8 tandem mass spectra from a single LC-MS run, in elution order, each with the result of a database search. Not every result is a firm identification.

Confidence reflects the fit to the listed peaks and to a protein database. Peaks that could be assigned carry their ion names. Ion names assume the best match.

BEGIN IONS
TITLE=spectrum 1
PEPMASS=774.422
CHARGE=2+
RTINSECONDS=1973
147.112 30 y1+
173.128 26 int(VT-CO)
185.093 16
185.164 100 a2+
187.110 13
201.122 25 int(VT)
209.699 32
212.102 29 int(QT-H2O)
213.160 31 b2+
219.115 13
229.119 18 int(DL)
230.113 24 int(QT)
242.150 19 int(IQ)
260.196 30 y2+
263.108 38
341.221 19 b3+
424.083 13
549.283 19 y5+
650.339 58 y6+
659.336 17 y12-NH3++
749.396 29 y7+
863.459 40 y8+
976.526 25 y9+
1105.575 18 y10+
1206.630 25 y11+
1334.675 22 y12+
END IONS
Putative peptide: VIQTELNVTSSDLK at M+1, probability 0.99
Mods: none | Measured neutral mass: 1546.829 Da (M+1 peak)

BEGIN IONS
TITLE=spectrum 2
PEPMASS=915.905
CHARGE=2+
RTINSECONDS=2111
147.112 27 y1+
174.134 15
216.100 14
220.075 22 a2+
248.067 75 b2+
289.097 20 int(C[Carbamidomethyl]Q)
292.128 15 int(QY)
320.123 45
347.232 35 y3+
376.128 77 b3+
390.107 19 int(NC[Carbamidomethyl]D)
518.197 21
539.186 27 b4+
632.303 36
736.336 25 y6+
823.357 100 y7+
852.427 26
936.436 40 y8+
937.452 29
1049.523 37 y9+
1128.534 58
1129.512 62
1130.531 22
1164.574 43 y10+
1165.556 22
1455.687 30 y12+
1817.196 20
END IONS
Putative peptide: SC[Carbamidomethyl]QYQDLLSNC[Carbamidomethyl]DSLK, probability 0.99
Mods: carbamidomethylation on C2 and carbamidomethylation on C11 | Measured neutral mass: 1829.795 Da

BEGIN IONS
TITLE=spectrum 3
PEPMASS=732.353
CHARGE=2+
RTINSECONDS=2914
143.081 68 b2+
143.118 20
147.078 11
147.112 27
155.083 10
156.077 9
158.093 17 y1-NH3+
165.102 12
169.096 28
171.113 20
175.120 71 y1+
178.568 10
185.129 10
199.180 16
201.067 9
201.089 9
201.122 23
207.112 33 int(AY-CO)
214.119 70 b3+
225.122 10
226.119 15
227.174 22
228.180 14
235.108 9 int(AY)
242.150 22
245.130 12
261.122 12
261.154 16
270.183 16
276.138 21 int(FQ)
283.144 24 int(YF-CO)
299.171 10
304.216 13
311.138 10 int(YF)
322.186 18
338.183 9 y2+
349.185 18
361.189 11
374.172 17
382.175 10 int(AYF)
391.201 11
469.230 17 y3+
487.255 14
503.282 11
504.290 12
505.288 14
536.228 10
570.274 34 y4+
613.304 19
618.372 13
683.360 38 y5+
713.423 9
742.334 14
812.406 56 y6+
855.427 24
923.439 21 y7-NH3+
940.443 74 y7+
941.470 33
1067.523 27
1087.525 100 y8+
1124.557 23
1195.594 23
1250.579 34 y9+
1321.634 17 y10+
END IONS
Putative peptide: AAAYFQELTMYR, probability 0.99
Mods: none | Measured neutral mass: 1462.691 Da

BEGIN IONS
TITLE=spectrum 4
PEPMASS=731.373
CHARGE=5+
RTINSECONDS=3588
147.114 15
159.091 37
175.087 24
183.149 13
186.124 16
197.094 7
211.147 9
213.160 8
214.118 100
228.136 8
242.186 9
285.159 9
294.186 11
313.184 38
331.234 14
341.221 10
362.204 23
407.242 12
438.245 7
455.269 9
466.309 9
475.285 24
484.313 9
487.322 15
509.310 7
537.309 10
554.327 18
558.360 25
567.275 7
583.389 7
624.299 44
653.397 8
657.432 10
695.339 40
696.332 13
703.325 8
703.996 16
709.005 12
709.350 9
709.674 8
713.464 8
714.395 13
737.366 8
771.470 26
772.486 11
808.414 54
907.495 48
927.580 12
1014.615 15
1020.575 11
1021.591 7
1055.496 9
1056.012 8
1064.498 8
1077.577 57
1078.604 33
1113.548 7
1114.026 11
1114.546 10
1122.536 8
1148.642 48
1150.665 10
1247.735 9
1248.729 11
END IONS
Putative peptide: unidentified
Measured neutral mass: 3651.829 Da

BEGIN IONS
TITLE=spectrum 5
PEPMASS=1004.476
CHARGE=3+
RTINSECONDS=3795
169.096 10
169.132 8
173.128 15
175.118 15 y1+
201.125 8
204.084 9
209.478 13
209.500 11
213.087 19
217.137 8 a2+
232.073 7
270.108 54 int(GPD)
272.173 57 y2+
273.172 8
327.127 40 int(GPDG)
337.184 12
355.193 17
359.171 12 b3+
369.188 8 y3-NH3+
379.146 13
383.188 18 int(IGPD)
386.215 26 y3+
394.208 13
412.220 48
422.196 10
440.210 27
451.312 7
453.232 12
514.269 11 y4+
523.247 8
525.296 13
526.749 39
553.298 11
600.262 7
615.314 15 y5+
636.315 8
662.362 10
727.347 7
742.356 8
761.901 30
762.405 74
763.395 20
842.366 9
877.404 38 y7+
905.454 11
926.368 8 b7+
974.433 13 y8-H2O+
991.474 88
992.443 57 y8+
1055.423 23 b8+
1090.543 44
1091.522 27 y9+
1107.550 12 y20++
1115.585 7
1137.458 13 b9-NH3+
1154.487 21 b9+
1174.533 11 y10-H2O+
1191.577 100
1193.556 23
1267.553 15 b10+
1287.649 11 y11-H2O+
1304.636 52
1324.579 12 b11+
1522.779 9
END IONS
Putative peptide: MLNYM[Oxidation]EQEVIGPDGIITVN[Deamidated]DFTQNPR, probability 0.40; else MLNYM[Oxidation]EQEVIGPDGIITVNDFTQNPR at M+1, probability 0.35
Measured neutral mass: 3010.406 Da

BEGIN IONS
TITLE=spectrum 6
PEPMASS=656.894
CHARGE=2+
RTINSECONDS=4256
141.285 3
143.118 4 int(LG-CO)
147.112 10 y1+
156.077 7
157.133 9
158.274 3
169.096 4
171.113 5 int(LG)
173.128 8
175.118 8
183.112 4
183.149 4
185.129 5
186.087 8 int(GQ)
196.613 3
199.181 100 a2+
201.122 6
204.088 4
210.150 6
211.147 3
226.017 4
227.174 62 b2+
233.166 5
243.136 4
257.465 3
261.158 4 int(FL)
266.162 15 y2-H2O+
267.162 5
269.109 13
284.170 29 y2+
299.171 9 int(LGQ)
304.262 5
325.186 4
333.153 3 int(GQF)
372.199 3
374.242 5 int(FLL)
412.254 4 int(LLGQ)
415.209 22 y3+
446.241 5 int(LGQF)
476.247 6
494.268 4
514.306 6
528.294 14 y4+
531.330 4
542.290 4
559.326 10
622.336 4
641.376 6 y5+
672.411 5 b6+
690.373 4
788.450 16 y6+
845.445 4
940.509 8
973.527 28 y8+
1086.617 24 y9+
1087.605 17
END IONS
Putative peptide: ILLGQFLLMHK, probability 0.99
Mods: none | Measured neutral mass: 1311.773 Da

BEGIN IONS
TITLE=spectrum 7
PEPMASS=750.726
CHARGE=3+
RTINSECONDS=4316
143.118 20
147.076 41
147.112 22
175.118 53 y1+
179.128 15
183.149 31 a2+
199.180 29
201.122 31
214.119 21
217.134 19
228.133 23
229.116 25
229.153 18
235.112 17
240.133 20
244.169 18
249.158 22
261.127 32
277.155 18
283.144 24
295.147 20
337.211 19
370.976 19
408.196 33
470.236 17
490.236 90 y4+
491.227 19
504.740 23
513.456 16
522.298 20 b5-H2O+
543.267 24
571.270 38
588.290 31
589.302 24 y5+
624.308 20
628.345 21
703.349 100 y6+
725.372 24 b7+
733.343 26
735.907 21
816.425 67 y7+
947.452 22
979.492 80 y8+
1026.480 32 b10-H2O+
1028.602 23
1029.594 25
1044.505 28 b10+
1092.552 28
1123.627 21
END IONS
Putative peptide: LPESIGQMTSLLYLNVSNNR at M+1, probability 0.90
Mods: none | Measured neutral mass: 2249.156 Da (M+1 peak)

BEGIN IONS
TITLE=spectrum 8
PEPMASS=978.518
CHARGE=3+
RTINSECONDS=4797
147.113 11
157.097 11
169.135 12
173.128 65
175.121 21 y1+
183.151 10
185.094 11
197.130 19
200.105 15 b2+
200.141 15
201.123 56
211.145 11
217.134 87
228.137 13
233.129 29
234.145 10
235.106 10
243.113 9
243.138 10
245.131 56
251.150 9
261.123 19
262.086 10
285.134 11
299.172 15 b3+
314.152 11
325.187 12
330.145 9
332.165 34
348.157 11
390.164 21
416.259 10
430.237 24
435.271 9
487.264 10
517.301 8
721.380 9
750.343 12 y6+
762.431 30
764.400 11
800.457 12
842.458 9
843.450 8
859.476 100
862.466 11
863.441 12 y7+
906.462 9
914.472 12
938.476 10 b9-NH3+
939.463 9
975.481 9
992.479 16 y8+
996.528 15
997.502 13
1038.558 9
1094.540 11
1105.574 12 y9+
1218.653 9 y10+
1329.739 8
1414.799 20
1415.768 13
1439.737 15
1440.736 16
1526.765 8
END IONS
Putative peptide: AQVVSNDLQTFSEVPVLIELQSSSWR at M+1, probability 0.80; else AQVVSN[Deamidated]DLQTFSEVPVLIELQSSSWR, probability 0.05
Measured neutral mass: 2932.532 Da (M+1 peak)

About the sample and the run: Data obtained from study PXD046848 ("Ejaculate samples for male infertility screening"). Origin (species): Homo sapiens. Recorded for this sample: material: spermatozoa; clinical group: healthy normozoospermic fertile. The protease here was trypsin. Data acquired on Q Exactive HF.